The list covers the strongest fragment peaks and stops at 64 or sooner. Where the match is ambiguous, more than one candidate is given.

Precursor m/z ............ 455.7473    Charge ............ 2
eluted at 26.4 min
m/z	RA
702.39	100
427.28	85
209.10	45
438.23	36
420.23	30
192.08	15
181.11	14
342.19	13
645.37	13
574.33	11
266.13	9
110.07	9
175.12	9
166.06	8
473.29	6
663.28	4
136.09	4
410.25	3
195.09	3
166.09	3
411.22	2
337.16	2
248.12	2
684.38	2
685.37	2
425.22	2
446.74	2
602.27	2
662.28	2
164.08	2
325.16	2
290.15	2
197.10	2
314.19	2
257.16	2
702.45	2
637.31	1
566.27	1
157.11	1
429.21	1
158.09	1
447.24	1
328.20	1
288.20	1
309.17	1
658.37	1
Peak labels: 175.12 is y1, 473.29 is y5, 574.33 is y6, 645.37 is y7, 702.39 is y8, 420.23 is y9^2+, 209.10 is b2, 266.13 is b3, 337.16 is b4, 566.27 is b7, 637.31 is b8, 157.11 is y1-18, 158.09 is y1-17, 257.16 is y2-17, 328.20 is y3-17, 684.38 is y8-18, 685.37 is y8-17, 411.22 is y9-18^2+, 181.11 is a2, 309.17 is a4, 446.74 is precursor-18^2+, 447.24 is precursor-17^2+, 195.09 is internal HG, 110.07 is imm. H
ID: AHGATGAAVR [secure, 99%]
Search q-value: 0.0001; Protein's organism: Rhizobium etli

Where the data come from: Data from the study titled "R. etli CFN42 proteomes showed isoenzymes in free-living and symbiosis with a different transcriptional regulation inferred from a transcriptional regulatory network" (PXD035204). The sample analysed here came from Rhizobium etli CFN 42. The sample: strain: CFN42; material: free-living cells; setting: free-living culture; time: 6 h growth; medium: minimal medium with ammonium chloride and succinate. Digestion: trypsin. Fragment spectra were generated by HCD and measured on LTQ.